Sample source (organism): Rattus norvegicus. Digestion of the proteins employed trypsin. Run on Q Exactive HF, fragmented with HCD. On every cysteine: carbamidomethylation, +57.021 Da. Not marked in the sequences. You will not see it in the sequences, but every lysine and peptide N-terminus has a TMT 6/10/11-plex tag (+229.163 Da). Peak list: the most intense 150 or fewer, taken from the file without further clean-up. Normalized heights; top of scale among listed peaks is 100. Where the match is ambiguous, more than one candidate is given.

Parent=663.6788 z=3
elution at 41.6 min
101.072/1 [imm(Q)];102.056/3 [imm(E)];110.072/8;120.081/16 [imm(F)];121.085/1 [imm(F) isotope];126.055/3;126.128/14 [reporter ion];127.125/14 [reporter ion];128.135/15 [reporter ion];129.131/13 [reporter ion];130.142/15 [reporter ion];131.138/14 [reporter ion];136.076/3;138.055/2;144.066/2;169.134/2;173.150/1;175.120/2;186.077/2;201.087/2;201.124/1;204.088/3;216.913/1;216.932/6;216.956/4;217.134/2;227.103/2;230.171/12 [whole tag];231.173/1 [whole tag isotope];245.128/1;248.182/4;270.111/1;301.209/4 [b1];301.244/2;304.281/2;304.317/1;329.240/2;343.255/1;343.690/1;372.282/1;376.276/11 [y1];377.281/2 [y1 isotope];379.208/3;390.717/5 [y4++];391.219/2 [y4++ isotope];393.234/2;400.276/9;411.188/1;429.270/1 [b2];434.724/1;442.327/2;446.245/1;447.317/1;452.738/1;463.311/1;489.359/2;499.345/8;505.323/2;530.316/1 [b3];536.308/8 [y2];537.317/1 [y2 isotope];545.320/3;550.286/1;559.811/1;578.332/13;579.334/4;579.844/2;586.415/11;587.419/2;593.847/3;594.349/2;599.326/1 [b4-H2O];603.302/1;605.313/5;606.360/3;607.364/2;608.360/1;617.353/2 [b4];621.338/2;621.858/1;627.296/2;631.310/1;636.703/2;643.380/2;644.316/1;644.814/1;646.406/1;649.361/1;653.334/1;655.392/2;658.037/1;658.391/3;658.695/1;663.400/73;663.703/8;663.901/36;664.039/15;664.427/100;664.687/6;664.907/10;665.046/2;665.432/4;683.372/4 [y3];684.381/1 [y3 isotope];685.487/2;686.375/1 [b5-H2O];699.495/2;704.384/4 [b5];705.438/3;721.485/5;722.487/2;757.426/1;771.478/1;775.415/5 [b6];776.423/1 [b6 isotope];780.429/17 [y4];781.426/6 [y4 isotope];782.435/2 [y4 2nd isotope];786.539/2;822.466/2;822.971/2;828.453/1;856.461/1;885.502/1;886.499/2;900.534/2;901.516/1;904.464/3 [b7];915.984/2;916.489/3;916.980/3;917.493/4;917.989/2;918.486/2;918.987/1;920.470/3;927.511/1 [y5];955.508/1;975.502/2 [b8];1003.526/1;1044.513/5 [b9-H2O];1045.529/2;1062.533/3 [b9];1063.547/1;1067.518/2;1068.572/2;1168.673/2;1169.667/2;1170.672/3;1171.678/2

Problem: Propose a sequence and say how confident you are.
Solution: {"AQTSSAEASFPFCK": "99%"}